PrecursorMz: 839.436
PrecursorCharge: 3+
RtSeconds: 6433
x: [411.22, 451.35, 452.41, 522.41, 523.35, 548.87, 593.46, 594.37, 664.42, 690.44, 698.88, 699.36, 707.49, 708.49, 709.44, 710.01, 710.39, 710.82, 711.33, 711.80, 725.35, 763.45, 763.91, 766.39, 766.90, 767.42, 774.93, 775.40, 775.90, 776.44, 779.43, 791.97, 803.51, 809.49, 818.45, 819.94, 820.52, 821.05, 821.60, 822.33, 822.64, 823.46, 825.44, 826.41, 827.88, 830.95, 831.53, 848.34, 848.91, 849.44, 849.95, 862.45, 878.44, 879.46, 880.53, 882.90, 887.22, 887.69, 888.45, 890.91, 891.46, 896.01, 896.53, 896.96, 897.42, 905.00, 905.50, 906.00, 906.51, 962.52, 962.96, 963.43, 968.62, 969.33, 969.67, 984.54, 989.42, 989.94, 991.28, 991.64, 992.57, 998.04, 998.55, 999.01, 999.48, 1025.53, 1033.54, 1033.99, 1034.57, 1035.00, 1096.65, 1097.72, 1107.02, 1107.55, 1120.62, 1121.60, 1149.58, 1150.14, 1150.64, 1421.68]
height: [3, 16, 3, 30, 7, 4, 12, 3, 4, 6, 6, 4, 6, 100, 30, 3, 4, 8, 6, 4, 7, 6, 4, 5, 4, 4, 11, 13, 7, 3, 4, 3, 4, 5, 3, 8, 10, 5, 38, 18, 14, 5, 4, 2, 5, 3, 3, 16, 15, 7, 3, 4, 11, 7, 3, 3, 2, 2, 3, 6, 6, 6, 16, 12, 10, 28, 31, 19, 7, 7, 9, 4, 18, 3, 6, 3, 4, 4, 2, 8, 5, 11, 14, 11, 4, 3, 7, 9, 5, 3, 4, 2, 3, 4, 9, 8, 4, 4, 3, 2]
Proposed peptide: LGEHNINVLEGNEQFVNSAK[iTRAQ8plex] (likely)
Measured neutral mass: 2515.286 Da
Peak labels:
y1	451.35
y1 13C	452.41
y2	522.41
y2 13C	523.35
b6	664.42
y12++	820.52
y5	822.33
b15++	848.34
b18++	998.04
b19++	1033.99

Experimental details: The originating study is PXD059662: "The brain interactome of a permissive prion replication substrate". Taxonomy: Mus musculus. The study asks whether bank vole prion protein (BVPrP), a near-universal prion acceptor, has a different protein interaction network than mouse PrP in brain. Brains of knock-in mice expressing BVPrP, wild-type mice and PrP knockout controls were crosslinked in vivo by formaldehyde perfusion, PrP complexes were immunoprecipitated, and interactomes were compared by iTRAQ-labelled mass spectrometry. Digestion protease: trypsin. Instrument: Orbitrap Fusion (fragmentation by CID). Fragment m/z values are accurate only to about 0.5.